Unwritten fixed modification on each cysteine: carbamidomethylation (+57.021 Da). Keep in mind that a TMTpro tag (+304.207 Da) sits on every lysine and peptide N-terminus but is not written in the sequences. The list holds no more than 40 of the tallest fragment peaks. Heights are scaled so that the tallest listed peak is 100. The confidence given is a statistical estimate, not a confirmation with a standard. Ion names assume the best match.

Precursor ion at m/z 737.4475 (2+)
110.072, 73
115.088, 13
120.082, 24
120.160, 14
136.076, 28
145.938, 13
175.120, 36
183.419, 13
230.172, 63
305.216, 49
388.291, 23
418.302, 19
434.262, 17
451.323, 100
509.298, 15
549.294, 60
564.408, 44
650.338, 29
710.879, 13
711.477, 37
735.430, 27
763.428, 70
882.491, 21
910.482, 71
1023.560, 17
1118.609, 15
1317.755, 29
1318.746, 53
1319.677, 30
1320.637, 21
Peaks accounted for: 451.323 -> y1, 564.408 -> y2, 711.477 -> y3, 434.262 -> b1, 549.294 -> b2, 650.338 -> b3, 763.428 -> b4, 910.482 -> b5, 1023.560 -> b6, 735.430 -> a4, 882.491 -> a5, 120.082 -> F immonium, 305.216 -> whole tag
Proposed peptide: EDTLFLK - very strong, 99%
Calculated mass: 1472.8736 Da
Precursor mass error: +4.7 ppm
Source protein: Tax1-binding protein 1 homolog (Tax1bp1, Q3UKC1)
Residues: 347-353
Protein's organism: Mus musculus
Neutral mass: 1472.880 Da
Stretches of unproven order: none

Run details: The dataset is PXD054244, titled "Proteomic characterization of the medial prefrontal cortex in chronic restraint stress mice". Biological source: Mus musculus. Sample conditions: material: medial prefrontal cortex. Proteins were digested with trypsin. For these measurements the instrument was Orbitrap Fusion Lumos.